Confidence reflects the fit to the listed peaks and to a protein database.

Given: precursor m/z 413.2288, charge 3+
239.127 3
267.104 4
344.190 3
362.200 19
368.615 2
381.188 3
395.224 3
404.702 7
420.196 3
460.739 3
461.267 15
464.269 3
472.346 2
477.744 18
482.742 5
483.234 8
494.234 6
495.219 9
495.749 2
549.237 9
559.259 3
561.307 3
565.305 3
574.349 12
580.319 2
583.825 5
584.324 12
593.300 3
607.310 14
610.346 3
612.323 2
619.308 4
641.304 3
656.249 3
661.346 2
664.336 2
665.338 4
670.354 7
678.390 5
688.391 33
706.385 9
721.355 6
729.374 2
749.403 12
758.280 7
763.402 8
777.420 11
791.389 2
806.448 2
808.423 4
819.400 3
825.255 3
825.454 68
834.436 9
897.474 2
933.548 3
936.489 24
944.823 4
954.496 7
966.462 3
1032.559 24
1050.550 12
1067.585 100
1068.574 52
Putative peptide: AVLEHNLVGASK
Reliability: confident, 99%
Modifications: none
Theoretical neutral mass: 1236.6826 Da
Intensity explained: 55%
Bond coverage: 8 of 11
Source protein: COP9 signalosome complex subunit 4 (PDIGIT_LOCUS2306, A0A9W4XLB5)
Residues whose order the peaks leave open: G9-K12
Explained peaks:
int. EH 267.104
y4-H2O 344.190
y4 362.200
b4-H2O 395.224
y5 461.267
y9++ 477.744
int. LEHN 494.234
y6 574.349
y11++ 583.825
b6 664.336
y7 688.391
b7 777.420
y8-NH3 808.423
y8 825.454
y9-H2O 936.489
y9 954.496
y10-NH3 1050.550
y10 1067.585

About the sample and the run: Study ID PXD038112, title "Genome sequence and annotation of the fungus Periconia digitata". Sample source (organism): Periconia digitata. Digestion enzyme: trypsin. Data were collected on timsTOF Pro.